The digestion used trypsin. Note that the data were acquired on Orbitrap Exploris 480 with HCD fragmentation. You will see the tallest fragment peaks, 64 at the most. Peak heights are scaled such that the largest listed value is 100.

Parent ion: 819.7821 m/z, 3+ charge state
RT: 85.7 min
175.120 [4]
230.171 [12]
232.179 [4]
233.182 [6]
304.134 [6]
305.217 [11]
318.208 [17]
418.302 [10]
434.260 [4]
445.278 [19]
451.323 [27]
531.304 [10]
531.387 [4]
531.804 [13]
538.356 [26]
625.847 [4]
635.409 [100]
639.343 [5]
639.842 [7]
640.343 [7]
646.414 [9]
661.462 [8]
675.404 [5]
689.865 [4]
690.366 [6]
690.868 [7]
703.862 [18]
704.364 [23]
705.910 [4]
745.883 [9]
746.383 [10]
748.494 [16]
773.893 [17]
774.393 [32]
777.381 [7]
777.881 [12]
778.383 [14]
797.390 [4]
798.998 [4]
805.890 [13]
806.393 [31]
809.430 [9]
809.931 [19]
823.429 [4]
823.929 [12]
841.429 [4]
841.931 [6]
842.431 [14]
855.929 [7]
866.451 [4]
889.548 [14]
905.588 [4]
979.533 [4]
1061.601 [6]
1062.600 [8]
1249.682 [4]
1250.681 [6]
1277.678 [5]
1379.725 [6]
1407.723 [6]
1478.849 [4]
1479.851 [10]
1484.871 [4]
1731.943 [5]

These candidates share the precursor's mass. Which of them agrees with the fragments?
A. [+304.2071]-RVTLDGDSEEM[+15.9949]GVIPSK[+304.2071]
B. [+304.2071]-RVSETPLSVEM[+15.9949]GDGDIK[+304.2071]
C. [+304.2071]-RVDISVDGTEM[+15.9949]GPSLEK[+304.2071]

[+304.2071]-RVTLDGDSEEM[+15.9949]GVIPSK[+304.2071], choice A. The b and y ion matches total 14 for A, 2 for B and 2 for C.

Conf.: 0.99
Annotation:
451.323,y_1
538.356,y_2
635.409,y_3
318.208,y_3(2+)
748.494,y_4
889.548,b_5
445.278,b_5(2+)
1061.601,b_7
531.304,b_7(2+)
1277.678,b_9
639.343,b_9(2+)
703.862,b_10(2+)
777.381,b_11(2+)
805.890,b_12(2+)
1379.725,y_10-NH3
689.865,y_10-H2O(2+)
690.366,y_10-NH3(2+)
1249.682,a_9
304.134,internal-M[+15.9949]GV
305.217,tag ion
531.804,b_7(2+) isotope
639.842,b_9(2+) isotope
640.343,b_9(2+) 2nd isotope
690.868,y_10-NH3(2+) isotope
704.364,b_10(2+) isotope
777.881,b_11(2+) isotope
778.383,b_11(2+) 2nd isotope
1250.681,a_9 isotope